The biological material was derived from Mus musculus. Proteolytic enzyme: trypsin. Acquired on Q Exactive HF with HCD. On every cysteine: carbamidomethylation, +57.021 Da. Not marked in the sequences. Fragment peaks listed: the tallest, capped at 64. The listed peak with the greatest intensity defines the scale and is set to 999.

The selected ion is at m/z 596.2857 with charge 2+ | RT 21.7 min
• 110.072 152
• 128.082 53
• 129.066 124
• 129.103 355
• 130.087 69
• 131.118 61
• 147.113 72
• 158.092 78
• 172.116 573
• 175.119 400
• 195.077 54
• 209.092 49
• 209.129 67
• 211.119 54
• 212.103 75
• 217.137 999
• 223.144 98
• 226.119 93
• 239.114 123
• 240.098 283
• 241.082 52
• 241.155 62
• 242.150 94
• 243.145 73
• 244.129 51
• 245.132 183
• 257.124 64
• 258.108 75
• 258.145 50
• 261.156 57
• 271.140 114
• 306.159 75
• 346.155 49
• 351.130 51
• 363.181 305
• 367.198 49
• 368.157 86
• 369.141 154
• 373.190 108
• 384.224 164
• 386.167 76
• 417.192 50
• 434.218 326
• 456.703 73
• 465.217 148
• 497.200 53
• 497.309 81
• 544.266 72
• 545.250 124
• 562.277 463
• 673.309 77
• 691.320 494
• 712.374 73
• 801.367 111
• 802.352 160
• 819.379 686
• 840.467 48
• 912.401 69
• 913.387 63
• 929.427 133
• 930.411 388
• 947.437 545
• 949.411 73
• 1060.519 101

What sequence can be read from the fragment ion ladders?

The neutral mass calculated from the precursor m/z 596.2857 and charge 2+ is 1190.557 Da.

From a start of water plus a proton (19.018), the y ions read from the C-terminal end:
y1 175.119: +156.101 = R
y2 306.159: +131.040 = M
y3 363.181: +57.022 = G
y4 434.218: +71.037 = A
y5 562.277: +128.059 = Q
y6 691.320: +129.043 = E
y7 819.379: +128.059 = Q
y8 947.437: +128.058 = Q
y9 1060.519: +113.082 = L/I
How far from the last y ion to MH+? 131.05 = M

b series | from N-terminus | start H+ (1.007):
b2 245.132: +244.125 = a gap that fits F + P, or L/I + M (order open)
b3 373.190: +128.058 = Q

The matched peptide reads MLQQEQAGMR and has a calculated mass of 1190.554 Da. The masses do not tell L from I, so that choice is not read from the ladders.

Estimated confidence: 0.99
Annotated peaks:
129.066	int. AG
158.092	y1-NH3
175.119	y1
217.137	a2
240.098	int. QE-H2O
242.150	int. LQ
245.132	b2
257.124	int. QQ
258.108	int. QE
306.159	y2
346.155	y3-NH3
363.181	y3
368.157	int. QQE-H2O
373.190	b3
386.167	int. QQE
417.192	y4-NH3
434.218	y4
465.217	y8-H2O++
545.250	y5-NH3
562.277	y5
673.309	y6-H2O
691.320	y6
801.367	y7-H2O
802.352	y7-NH3
819.379	y7
929.427	y8-H2O
930.411	y8-NH3
947.437	y8
1060.519	y9